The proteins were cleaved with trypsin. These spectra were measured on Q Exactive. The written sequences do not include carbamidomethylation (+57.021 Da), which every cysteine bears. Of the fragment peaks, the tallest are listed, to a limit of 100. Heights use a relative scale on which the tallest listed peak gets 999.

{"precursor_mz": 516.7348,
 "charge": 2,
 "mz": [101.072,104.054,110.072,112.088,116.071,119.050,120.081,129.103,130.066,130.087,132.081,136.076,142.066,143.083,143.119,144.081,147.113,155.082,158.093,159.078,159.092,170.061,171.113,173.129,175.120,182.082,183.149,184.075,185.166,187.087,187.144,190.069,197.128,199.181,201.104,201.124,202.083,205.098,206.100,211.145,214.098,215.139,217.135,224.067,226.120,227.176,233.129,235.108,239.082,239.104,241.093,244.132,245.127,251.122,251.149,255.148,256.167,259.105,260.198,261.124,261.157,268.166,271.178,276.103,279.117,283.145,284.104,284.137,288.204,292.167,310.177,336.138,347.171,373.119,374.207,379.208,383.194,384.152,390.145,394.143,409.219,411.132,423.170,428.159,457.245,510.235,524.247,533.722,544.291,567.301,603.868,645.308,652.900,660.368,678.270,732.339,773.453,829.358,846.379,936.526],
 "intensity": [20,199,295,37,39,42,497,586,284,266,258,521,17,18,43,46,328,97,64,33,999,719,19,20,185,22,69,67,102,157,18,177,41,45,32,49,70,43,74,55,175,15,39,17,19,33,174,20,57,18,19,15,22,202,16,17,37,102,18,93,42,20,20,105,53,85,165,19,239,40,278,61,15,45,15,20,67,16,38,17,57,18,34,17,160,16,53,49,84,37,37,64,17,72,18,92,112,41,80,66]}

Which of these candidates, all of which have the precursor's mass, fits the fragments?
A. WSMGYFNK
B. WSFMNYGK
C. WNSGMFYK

Best fit: C
b and y ions with a match: 3 for A, 2 for B and 6 for C.

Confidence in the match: near certain
Ion assignments:
* 159.092 = imm W
* 129.103 = y1-H2O
* 136.076 = imm Y
* 120.081 = imm F
* 147.113 = y1
* 310.177 = y2
* 130.087 = y1-NH3
* 104.054 = imm M
* 284.104 = b2-NH3
* 457.245 = y3
* 276.103 = internal-SGM
* 259.105 = internal-NSG
* 732.339 = y6
* 846.379 = y7
* 645.308 = y5
* 336.138 = internal-GMF
* 829.358 = y7-NH3
* 292.167 = y2-H2O
* 390.145 = internal-NSGM
* 423.170 = internal-SGMF
* 241.093 = internal-NSG-H2O
* 428.159 = b4-NH3